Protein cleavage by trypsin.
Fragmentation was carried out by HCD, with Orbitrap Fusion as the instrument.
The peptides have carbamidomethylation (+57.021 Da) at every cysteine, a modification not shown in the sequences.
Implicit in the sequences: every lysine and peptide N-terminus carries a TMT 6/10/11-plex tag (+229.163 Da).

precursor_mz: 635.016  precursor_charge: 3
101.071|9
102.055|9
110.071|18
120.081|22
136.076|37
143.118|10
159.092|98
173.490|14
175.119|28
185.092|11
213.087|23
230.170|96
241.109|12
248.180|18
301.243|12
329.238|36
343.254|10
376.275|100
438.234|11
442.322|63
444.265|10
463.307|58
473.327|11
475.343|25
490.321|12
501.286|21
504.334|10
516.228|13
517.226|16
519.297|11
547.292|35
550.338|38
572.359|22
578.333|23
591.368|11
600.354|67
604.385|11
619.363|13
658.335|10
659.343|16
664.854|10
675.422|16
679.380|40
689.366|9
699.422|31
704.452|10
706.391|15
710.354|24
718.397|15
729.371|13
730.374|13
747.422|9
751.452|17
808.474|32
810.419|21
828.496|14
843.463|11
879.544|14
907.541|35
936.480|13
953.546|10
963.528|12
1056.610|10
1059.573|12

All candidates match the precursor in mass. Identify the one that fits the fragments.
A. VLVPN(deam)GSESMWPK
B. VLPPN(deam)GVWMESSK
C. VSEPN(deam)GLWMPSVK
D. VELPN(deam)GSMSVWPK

B. b and y ions matched to peaks: 5 for A, 10 for B, 3 for C and 3 for D.

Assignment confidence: probable
Fragment annotation: Imm-E (102.055); Imm-W (159.092); intact tag (230.170); a1+ (301.243); b1+ (329.238); y1+ (376.275); b2+ (442.322); y2+ (463.307); y3+ (550.338); y4+ (679.380); b5+ (751.452); b6+ (808.474); y5+ (810.419); a7+ (879.544); b7+ (907.541)